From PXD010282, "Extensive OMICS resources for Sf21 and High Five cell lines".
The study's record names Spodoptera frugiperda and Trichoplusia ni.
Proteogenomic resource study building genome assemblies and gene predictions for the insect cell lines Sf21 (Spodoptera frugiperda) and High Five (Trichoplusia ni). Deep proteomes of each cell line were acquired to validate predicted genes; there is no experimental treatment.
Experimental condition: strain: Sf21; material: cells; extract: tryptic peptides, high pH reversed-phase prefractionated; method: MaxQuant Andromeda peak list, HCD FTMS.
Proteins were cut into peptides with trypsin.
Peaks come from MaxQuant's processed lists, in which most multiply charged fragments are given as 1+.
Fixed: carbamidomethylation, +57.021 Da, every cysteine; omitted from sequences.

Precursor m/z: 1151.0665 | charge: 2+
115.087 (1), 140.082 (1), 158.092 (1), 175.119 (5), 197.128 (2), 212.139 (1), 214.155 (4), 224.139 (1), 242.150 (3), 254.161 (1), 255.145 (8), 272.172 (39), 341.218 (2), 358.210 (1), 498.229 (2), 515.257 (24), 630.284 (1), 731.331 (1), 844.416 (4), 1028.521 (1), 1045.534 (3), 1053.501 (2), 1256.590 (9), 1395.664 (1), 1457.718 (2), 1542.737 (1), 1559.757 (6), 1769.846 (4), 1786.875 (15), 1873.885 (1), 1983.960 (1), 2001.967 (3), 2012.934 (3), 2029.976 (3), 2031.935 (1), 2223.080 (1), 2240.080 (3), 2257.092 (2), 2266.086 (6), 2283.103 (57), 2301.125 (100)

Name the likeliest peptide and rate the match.
QLVSGQEFRPWELTDNEPR, confident

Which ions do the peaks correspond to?
158.092 y1-NH3
175.119 y1
214.155 a2
224.139 b2-H2O
242.150 b2
254.161 y2-H2O
255.145 y2-NH3
272.172 y2
341.218 b3
498.229 y4-NH3
515.257 y4
630.284 y5
731.331 y6
844.416 y7
1028.521 b9-NH3
1045.534 b9
1256.590 y10
1395.664 y11-NH3
1457.718 b12
1542.737 y12-NH3
1559.757 y12
1769.846 b15-NH3
1786.875 b15
1873.885 y15
2001.967 a17
2012.934 b17-NH3
2029.976 b17
2301.125 parent

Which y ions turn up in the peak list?
y1, y2, y4, y5, y6, y7, y10, y12 and y15.

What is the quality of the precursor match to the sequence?
The computed m/z is 1151.0666; the error is therefore 0.0 ppm.

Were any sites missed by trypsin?
No missed sites.

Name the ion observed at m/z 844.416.
The peak at m/z 844.416 comes from y7, that is, the last 7 residues (LTDNEPR), charge 1+.